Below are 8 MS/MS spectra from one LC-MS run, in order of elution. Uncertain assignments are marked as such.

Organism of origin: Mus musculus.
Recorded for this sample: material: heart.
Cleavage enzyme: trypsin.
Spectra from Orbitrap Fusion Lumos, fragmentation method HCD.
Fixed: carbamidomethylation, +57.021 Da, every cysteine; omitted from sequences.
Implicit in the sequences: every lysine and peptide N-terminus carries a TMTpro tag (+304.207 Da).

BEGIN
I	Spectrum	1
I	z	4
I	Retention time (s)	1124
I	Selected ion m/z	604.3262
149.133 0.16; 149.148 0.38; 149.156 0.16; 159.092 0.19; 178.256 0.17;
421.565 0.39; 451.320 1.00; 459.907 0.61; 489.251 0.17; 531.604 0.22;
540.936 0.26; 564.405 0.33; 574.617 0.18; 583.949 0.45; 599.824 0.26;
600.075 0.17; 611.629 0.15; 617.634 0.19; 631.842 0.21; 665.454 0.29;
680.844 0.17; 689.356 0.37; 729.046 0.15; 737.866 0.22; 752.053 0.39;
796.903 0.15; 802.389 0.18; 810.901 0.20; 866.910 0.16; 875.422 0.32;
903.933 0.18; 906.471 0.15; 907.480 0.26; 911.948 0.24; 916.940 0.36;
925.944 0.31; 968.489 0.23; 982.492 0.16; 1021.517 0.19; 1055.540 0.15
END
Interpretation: RGETSGRVDDNEETIK
Match confidence: 90%
Species: Mus musculus
Interpreted peaks:
421.565  b_9^3
451.320  y_1
459.907  b_10^3
489.251  y_15^4
540.936  b_12^3
564.405  y_2
583.949  b_13^3
599.824  parent-H2O^4
600.075  parent-H2O^4 13C
617.634  b_14^3
631.842  b_9^2
665.454  y_3
680.844  b_10-NH3^2
689.356  b_10^2
737.866  b_11-NH3^2
802.389  b_12-NH3^2
810.901  b_12^2
866.910  b_13-NH3^2
875.422  b_13^2
916.940  b_14-H2O^2
925.944  b_14^2
968.489  y_15-H2O^2
982.492  b_15^2

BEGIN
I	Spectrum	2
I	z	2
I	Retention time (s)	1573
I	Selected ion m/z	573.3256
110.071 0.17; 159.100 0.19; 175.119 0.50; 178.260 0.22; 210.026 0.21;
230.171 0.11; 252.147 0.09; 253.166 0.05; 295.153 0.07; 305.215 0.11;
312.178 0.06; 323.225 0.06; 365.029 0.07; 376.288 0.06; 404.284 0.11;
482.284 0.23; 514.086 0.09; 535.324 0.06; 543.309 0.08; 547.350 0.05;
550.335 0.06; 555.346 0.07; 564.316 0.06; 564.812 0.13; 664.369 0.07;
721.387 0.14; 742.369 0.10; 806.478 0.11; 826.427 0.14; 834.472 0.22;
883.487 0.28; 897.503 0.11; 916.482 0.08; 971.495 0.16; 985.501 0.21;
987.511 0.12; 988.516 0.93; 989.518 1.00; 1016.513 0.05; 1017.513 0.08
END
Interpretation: VMEGLHR
Match confidence: 99%
Species: Mus musculus
Interpreted peaks:
110.071  Imm-H
175.119  y_1
295.153  y_2-NH3
305.215  whole tag
312.178  y_2
376.288  a_1
404.284  b_1
482.284  y_4
535.324  b_2
564.316  parent-H2O^2
564.812  parent-NH3^2
664.369  b_3
721.387  b_4
742.369  y_6
806.478  a_5
834.472  b_5

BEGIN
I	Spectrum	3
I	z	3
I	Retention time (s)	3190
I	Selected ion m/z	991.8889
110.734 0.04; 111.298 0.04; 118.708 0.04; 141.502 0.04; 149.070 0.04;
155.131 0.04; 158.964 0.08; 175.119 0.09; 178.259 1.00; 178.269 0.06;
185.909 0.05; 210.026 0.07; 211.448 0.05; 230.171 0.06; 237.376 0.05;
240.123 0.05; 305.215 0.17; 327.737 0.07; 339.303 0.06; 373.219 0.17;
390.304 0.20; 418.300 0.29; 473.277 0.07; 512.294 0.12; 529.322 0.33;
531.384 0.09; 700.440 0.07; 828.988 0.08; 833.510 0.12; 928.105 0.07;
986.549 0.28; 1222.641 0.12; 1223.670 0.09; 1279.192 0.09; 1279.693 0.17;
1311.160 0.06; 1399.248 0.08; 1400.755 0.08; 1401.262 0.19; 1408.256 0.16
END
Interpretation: ILGSASPEEEQEKPILDRPTR
Match confidence: 90%
Species: Mus musculus
Interpreted peaks:
175.119  y_1
305.215  whole tag
373.219  y_3
390.304  a_1
418.300  b_1
512.294  y_4-NH3
529.322  y_4
531.384  b_2
700.440  y_9^2
828.988  y_11^2
833.510  b_6

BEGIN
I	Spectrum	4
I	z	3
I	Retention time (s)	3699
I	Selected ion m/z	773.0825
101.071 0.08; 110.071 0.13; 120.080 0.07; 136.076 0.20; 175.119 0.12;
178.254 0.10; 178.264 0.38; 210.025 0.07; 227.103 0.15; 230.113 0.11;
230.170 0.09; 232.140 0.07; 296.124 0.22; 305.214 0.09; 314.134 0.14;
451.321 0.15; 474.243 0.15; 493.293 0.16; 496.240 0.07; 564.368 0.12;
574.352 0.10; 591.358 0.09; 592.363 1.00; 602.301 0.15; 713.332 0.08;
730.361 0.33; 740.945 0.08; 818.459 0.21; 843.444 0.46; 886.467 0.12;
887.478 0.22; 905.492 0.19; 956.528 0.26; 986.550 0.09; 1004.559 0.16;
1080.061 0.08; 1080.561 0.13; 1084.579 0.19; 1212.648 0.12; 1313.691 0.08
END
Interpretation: STVPESVTQQILQQNQGR
Match confidence: 90%
Species: Mus musculus
Interpreted peaks:
101.071  Imm-Q
175.119  y_1
227.103  int. PE
230.113  int. TQ
232.140  y_2
296.124  int. PES-H2O
305.214  whole tag
314.134  int. PES
474.243  y_4
493.293  b_2
564.368  a_3
574.352  b_3-H2O
592.363  b_3
602.301  y_5
713.332  y_6-NH3
730.361  y_6
818.459  b_5
843.444  y_7
887.478  b_6-H2O
905.492  b_6
956.528  y_8
986.550  b_7-H2O
1004.559  b_7
1084.579  y_9
1212.648  y_10
1313.691  y_11

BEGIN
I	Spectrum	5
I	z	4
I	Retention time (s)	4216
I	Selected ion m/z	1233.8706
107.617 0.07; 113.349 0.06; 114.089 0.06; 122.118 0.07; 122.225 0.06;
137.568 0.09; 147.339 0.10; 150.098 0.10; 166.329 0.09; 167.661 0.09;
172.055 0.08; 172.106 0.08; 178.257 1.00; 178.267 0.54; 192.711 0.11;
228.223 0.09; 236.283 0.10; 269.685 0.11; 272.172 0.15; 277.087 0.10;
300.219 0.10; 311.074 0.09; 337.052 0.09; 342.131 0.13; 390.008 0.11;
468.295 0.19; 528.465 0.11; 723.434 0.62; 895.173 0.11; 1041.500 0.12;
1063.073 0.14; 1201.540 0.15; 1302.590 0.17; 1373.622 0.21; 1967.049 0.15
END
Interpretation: VFATPEDTEVSPNKGTLSVM[Oxidation]DQFAQEIATCSSNNGNPVPR
Match confidence: 60%
Close rivals: another sequence or form (40%)
Interpreted peaks:
272.172  y_2
342.131  int. PED
468.295  y_4
723.434  b_4
1041.500  y_10
1201.540  y_11
1302.590  y_12
1373.622  y_13

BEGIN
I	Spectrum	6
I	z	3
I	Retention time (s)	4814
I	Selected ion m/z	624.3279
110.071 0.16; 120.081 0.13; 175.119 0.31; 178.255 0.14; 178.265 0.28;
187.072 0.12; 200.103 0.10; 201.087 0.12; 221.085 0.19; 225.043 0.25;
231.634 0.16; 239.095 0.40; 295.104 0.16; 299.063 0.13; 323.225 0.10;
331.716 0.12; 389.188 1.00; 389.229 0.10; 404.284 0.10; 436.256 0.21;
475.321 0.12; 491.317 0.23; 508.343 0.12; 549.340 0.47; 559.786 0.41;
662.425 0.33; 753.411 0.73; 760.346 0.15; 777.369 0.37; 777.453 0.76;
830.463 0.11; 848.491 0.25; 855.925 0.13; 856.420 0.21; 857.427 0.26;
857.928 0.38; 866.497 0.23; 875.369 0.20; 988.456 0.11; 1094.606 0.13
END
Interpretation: SVFDILDGEEMRR
Match confidence: 99%
Interpreted peaks:
120.081  Imm-F
175.119  y_1
187.072  int. GE
231.634  y_3^2
389.188  y_6^2
491.317  b_2
559.786  y_9^2
753.411  b_4
760.346  y_6-NH3
777.369  y_6
848.491  b_5-H2O
866.497  b_5
875.369  y_7-NH3
988.456  y_8-NH3
1094.606  b_7

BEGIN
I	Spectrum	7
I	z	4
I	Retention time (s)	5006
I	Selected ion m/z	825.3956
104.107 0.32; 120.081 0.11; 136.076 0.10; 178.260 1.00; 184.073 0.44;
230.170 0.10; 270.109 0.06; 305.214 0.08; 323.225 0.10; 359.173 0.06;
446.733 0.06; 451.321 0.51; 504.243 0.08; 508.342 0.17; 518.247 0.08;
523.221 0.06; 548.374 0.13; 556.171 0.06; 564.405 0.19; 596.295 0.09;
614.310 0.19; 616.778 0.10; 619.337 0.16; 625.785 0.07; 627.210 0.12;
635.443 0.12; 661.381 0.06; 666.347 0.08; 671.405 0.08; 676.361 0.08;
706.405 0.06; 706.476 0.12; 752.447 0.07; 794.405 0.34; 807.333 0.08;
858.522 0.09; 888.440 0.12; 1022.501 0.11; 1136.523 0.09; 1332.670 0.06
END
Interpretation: QADGPDM[Oxidation]QSLFTQYFQSM[Oxidation]TDYGK
Match confidence: 90%
Species: Mus musculus
Interpreted peaks:
120.081  Imm-F
136.076  Imm-Y
270.109  int. DGP
305.214  whole tag
451.321  y_1
508.342  y_2
619.337  b_3
671.405  y_3
676.361  b_4
888.440  b_6
1332.670  y_9-CH4SO

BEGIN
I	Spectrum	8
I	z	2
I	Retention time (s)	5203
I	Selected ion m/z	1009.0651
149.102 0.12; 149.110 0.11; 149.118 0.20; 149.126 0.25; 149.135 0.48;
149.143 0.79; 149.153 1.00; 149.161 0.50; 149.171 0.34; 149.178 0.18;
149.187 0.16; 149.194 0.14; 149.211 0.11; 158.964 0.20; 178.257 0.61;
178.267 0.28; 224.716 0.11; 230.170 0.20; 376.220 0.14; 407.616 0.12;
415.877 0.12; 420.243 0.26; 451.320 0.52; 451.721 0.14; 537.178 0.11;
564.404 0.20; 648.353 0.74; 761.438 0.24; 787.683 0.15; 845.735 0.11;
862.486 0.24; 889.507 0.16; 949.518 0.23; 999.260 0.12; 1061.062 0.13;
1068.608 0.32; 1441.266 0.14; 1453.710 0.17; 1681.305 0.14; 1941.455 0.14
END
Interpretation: DIDITSPEFMIK
Match confidence: 99%
Species: Mus musculus
Interpreted peaks:
420.243  b_1
451.320  y_1
564.404  y_2
648.353  b_3
761.438  b_4
862.486  b_5
949.518  b_6
1068.608  y_6
1453.710  b_10